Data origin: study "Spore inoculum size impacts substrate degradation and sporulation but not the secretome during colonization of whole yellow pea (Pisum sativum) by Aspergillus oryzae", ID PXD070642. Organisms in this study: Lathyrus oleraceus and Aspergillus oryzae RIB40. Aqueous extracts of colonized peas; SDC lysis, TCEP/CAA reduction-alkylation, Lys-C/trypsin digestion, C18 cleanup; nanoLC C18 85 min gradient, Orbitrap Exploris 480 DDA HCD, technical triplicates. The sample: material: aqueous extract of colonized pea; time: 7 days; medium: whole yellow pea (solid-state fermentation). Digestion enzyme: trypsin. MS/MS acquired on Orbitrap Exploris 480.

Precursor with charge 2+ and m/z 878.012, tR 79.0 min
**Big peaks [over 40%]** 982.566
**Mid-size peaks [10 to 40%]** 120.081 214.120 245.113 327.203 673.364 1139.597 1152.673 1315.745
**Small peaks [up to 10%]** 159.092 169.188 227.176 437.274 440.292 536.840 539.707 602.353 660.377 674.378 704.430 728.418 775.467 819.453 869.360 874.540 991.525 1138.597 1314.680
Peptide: VNILYGIPLVPSQVSR, 90%
Bond coverage: 7 of 15
Protein's organism: Aspergillus oryzae
Neutral mass: 1754.009 Da
Peaks accounted for:
m/z 214.120: b2
m/z 227.176: internal-IL
m/z 327.203: b3
m/z 440.292: b4
m/z 660.377: b6
m/z 673.364: y6
m/z 982.566: y9
m/z 1152.673: y11
m/z 1315.745: y12